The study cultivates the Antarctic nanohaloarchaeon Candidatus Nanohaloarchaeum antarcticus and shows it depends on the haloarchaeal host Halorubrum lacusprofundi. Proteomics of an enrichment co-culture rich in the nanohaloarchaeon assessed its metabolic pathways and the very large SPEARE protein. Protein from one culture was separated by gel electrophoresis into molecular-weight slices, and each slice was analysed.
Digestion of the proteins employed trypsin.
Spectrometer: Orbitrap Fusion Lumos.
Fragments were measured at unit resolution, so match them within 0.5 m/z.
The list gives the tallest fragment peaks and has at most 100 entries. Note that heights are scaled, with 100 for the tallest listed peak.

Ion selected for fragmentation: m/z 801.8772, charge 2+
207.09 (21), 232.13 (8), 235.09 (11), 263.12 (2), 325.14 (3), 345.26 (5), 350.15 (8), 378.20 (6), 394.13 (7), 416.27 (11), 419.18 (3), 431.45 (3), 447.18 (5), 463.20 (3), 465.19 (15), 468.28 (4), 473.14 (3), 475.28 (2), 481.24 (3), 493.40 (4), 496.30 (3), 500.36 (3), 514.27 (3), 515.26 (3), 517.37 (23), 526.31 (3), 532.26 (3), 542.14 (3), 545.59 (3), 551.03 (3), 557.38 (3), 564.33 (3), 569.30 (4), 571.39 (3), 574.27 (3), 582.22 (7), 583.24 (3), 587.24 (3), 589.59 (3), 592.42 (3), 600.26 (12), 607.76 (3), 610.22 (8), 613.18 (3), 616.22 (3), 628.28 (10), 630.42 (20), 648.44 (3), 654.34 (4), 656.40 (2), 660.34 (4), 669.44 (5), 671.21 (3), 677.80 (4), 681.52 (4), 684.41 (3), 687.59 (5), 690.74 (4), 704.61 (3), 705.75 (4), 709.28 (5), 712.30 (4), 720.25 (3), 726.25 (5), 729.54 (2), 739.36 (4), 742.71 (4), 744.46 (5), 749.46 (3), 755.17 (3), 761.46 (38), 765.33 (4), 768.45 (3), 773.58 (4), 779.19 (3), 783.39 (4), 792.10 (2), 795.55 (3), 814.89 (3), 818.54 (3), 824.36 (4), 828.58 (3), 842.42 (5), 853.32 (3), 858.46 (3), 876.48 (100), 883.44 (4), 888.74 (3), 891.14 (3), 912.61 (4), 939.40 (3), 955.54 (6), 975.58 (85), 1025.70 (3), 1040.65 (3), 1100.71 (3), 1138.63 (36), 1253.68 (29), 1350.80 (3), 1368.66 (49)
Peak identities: 207.09 = a2 | 232.13 = y2 | 235.09 = b2 | 345.26 = y3 | 350.15 = b3 | 416.27 = y4 | 447.18 = b4-H2O | 465.19 = b4 | 517.37 = y5 | 600.26 = a5 | 610.22 = b5-H2O | 628.28 = b5 | 630.42 = y6 | 709.28 = b6-H2O | 744.46 = y7-NH3 | 761.46 = y7 | 824.36 = b7-H2O | 842.42 = b7 | 858.46 = y8-H2O | 876.48 = y8 | 975.58 = y9 | 1138.63 = y10 | 1253.68 = y11 | 1368.66 = y12
What it could be:
* SFDDYVDMITAIGR | confident
Modifications: none; Monoisotopic mass: 1601.7396 Da; Share of listed intensity explained: 67%; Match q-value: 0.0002; Precursor neutral mass: 1601.740 Da; Residues whose order the peaks leave open: S1-F2, G13-R14